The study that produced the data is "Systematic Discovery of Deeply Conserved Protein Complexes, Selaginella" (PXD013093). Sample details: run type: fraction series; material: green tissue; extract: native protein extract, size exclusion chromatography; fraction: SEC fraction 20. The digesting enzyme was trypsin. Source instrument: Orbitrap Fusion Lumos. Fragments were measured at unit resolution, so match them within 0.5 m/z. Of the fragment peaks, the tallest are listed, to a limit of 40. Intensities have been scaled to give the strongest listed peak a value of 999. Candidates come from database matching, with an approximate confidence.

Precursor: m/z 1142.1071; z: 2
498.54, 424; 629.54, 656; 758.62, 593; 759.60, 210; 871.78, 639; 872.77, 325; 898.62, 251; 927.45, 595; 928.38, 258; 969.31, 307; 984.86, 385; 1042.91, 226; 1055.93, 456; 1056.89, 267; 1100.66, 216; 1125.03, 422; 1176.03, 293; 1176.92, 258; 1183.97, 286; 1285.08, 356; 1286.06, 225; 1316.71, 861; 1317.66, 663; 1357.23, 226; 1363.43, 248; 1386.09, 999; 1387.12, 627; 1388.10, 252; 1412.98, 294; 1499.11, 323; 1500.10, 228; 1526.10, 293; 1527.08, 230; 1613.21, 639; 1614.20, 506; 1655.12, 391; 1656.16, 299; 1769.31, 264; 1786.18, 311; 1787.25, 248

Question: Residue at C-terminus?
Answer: Arginine (R).

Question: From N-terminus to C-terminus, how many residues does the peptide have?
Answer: Number of residues: 21.

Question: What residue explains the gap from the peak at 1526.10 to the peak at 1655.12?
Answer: Measured gap 129.02 versus residue mass 129.04: a match to glutamate (E).

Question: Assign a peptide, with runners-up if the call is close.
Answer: AQGEEGVNITTQALLEMPLLR
Estimated probability: 0.99
Next best: -

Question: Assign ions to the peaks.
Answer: 498.54: y4; 629.54: y5; 758.62: y6; 871.78: y7; 984.86: y8; 1055.93: y9; 1183.97: y10; 1285.08: y11; 1386.09: y12; 1499.11: y13; 1613.21: y14; 1769.31: y16; 1042.91: y19^2+; 898.62: b9; 1100.66: b11; 1412.98: b14; 1526.10: b15; 1655.12: b16; 1786.18: b17; 759.60: y6 13C; 872.77: y7 13C; 1056.89: y9 13C; 1286.06: y11 13C; 1387.12: y12 13C; 1500.10: y13 13C; 1527.08: b15 13C; 1614.20: y14 13C; 1656.16: b16 13C; 1787.25: b17 13C

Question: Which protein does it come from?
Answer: Divinyl ether synthase CYP74M3 (CYP74M3, D8QZ31), residues 330 to 350; it is shared, with other genes numbering 1.

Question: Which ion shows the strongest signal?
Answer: m/z 1386.09 is y12: the last 12 residues (TTQALLEMPLLR), charge 1+.